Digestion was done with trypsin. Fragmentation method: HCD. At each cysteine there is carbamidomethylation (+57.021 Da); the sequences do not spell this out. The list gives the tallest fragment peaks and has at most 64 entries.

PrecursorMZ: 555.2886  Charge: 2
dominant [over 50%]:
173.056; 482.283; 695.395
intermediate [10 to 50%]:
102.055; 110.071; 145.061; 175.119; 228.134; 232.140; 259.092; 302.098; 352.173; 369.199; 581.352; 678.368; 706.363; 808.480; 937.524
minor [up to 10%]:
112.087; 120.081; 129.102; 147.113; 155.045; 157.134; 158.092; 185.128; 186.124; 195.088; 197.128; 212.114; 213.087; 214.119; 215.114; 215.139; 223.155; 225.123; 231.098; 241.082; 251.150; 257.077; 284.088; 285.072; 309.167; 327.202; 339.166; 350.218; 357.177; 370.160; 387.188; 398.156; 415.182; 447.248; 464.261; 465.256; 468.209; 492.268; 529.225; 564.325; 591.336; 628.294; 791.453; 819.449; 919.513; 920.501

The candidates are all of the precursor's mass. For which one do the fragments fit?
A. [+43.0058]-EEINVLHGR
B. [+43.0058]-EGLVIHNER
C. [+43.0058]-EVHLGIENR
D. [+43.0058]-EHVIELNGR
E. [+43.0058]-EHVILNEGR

A, i.e. [+43.0058]-EEINVLHGR.

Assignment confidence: almost certain, 99%
Peak identities: 102.055 Imm-E, 110.071 Imm-H, 112.087 Imm-R-NH3, 145.061 a1, 158.092 y1-NH3, 173.056 b1, 175.119 y1, 186.124 int(NV-CO), 195.088 int(HG), 214.119 int(NV), 215.114 y2-NH3, 223.155 int(LH-CO), 228.134 int(IN), 232.140 y2, 251.150 int(LH), 284.088 b2-H2O, 302.098 b2, 327.202 int(INV), 339.166 int(EIN-H2O), 350.218 int(VLH), 352.173 y3-NH3, 357.177 int(EIN), 369.199 y3, 387.188 a3, 415.182 b3, 464.261 int(NVLH), 465.256 y4-NH3, 482.283 y4, 529.225 b4, 564.325 y5-NH3, 581.352 y5, 628.294 b5, 678.368 y6-NH3, 695.395 y6, 791.453 y7-NH3, 808.480 y7, 919.513 y8-H2O, 920.501 y8-NH3, 937.524 y8